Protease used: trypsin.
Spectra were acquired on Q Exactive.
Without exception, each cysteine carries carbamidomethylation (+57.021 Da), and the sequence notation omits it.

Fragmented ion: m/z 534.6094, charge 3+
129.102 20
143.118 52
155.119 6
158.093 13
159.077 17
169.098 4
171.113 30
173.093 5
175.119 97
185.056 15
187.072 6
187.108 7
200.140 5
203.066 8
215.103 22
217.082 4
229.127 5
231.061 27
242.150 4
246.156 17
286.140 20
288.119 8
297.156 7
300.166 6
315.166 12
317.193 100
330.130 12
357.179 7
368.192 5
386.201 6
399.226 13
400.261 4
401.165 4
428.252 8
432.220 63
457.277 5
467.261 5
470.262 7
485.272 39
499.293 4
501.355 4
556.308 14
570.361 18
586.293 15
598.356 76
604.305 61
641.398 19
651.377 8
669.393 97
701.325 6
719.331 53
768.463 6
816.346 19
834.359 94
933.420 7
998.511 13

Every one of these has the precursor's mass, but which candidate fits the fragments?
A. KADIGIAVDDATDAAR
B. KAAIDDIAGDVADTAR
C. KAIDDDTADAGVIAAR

KADIGIAVDDATDAAR, labeled A.

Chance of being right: 0.99
Explained peaks: int(IG-28) 143.118 | y1-17 158.093 | int(AD-28) 159.077 | int(IG) 171.113 | int(AT) 173.093 | y1 175.119 | int(AD) 187.072 | int(VD-28) 187.108 | b2 200.140 | int(DD-28) 203.066 | int(VD) 215.103 | int(TD) 217.082 | y2-17 229.127 | int(DD) 231.061 | int(GIA) 242.150 | y2 246.156 | int(DIG) 286.140 | int(DAT) 288.119 | b3-18 297.156 | y3-17 300.166 | b3 315.166 | y3 317.193 | int(VDD) 330.130 | int(ADIG) 357.179 | int(DIGI) 399.226 | int(AVDD) 401.165 | b4 428.252 | y4 432.220 | a5 457.277 | b5-18 467.261 | b5 485.272 | a6 570.361 | y6-18 586.293 | b6 598.356 | y6 604.305 | a7 641.398 | b7-18 651.377 | b7 669.393 | y7-18 701.325 | y7 719.331 | b8 768.463 | y8-18 816.346 | y8 834.359 | y9 933.420 | b10 998.511